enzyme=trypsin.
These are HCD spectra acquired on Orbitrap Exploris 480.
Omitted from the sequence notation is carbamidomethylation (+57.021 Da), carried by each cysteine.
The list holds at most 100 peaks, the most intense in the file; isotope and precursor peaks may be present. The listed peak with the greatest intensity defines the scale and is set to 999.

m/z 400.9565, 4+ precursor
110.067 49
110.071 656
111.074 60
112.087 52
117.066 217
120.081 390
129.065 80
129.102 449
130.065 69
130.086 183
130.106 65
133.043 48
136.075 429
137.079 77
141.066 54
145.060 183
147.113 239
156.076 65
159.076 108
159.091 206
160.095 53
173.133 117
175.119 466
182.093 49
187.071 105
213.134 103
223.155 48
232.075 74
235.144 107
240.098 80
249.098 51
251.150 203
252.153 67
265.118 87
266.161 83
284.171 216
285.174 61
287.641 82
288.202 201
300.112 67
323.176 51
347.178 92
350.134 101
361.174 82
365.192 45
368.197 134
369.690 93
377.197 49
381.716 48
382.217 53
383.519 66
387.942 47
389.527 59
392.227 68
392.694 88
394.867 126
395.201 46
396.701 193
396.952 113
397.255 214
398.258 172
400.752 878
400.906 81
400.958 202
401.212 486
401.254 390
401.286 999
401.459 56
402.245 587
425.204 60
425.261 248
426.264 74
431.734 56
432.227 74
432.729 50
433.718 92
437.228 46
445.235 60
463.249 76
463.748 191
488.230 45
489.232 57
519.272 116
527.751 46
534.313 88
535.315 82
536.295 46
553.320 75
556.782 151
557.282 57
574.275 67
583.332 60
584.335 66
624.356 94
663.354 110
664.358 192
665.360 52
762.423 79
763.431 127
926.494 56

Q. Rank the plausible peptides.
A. CRKEFQQAQHLR
Chance of being right: 99%

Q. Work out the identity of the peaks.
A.
m/z 110.071: imm(H)
m/z 175.119: y1
m/z 120.081: imm(F)
m/z 425.261: y3
m/z 400.958: p^4
m/z 288.202: y2
m/z 396.701: p-NH3^4
m/z 368.197: y6-NH3^2
m/z 396.952: p-NH3^4 13C
m/z 213.134: y3^2
m/z 624.356: y5
m/z 361.174: b5^2
m/z 287.641: b4^2
m/z 553.320: y4
m/z 426.264: y3 13C
m/z 432.227: y7-NH3^2
m/z 300.112: b2-NH3
m/z 574.275: b4
m/z 425.204: b6^2
m/z 445.235: b3
m/z 111.074: imm(H) 13C
m/z 489.232: b7^2
m/z 112.087: imm(R-NH3)
m/z 432.729: y7-NH3^2 13C
m/z 133.043: a1
m/z 536.295: y4-NH3
Likely interfering peptide: SGEYVEHHLK [z=3] - b2 145.060, y1 147.113, y3 397.255, y4 534.313, y5 663.354, y6 762.423